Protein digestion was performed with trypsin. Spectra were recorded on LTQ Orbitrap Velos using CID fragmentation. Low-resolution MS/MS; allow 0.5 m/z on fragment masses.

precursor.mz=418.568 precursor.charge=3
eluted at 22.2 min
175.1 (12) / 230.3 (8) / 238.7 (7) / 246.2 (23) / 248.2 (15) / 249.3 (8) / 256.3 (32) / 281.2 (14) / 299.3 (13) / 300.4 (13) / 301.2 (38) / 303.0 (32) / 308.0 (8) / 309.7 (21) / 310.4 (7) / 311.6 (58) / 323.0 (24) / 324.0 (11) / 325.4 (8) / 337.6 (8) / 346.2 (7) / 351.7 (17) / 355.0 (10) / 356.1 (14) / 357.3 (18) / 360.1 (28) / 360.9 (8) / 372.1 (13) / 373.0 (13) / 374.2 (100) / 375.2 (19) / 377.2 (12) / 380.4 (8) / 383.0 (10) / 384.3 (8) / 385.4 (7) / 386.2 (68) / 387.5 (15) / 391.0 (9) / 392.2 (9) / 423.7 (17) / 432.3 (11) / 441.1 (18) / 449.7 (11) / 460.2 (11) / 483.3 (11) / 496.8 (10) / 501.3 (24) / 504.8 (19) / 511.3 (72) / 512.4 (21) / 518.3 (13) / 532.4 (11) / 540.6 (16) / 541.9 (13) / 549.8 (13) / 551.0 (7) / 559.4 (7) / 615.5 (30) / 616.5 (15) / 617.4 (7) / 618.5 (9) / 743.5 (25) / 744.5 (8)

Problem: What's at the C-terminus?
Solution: R (arginine).

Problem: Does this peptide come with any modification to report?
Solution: Reportable modification: yes; a TMT 6/10/11-plex tag on the N-terminus.

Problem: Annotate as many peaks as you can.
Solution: 374.2 y3 | 511.3 y4 | 386.2 a2 | 301.2 b1 | 256.3 y4++ | 615.5 b4 | 743.5 b5 | 501.3 b3 | 246.2 y2 | 512.4 y4 13C | 375.2 y3 13C | 504.8 b7++ | 540.6 b8++ | 616.5 b4 13C | 299.3 b4-H2O++ | 175.1 y1 | 377.2 y6++ | 483.3 b3-H2O | 744.5 b5 13C

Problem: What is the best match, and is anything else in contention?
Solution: (tmt)-ALSNQHQAR
Match confidence: 99%
Runners-up: none

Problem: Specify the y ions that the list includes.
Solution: y1, y2, y3, y4 and y6.

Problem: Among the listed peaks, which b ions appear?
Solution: b1, b3, b4, b5, b7 and b8.

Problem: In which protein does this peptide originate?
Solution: Endoplasmic reticulum chaperone BIP (PCAL00307_LOCUS17398, A0A7S4EAY7), residues 318 to 326; number of other genes with the same peptide: 1.